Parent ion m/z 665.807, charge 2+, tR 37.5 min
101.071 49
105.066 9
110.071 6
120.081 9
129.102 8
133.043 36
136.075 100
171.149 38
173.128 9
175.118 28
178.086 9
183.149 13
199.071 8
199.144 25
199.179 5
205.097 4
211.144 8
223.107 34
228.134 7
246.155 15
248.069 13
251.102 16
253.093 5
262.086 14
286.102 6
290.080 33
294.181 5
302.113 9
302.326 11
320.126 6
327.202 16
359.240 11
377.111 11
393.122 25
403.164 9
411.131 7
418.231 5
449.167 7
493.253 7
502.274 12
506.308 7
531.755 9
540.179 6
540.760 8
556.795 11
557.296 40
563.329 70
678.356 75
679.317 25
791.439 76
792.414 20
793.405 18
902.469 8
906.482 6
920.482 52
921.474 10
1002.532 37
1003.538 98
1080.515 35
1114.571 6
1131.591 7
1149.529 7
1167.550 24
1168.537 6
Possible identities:
- YSC[Carbamidomethyl]ELDGFIAR: high, 99%
Mods: carbamidomethylation on C3; Calculated mass: 1329.6023 Da; Bonds covered: 10 of 10; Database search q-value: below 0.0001; Stretches of unproven order: none
Peak identities: 120.081 -> Imm-F, 133.043 -> Imm-C(cam), 136.075 -> Imm-Y, 175.118 -> y1+, 205.097 -> int GF, 223.107 -> a2+, 246.155 -> y2+, 248.069 -> int SC[Carbamidomethyl], 251.102 -> b2+, 262.086 -> int C[Carbamidomethyl]E-CO, 290.080 -> int C[Carbamidomethyl]E, 320.126 -> int DGF, 359.240 -> y3+, 377.111 -> int SC[Carbamidomethyl]E, 393.122 -> b3-H2O+, 403.164 -> int C[Carbamidomethyl]EL, 411.131 -> b3+, 506.308 -> y4+, 531.755 -> y9-H2O++, 540.179 -> b4+, 540.760 -> y9++, 563.329 -> y5+, 678.356 -> y6+, 791.439 -> y7+, 902.469 -> y8-H2O+, 920.482 -> y8+, 1080.515 -> y9+, 1149.529 -> y10-H2O+, 1167.550 -> y10+
Another precursor seems to contribute: VVQPILGENFGR, 2+, precursor 664.87. Ions: 199.144 -> b2+, 327.202 -> b3+, 493.253 -> y4+, 679.317 -> y6+, 1002.532 -> y9+

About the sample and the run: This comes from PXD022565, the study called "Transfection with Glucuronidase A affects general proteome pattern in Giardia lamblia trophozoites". The sample derives from Giardia duodenalis assemblage B. Sample conditions: strain: WBC6; material: trophozoites; genotype: wild type (untransfected); medium: modified TYI-S-33. The peptides result from digestion with trypsin. The measurements used Q Exactive HF as the mass spectrometer and HCD for fragmentation.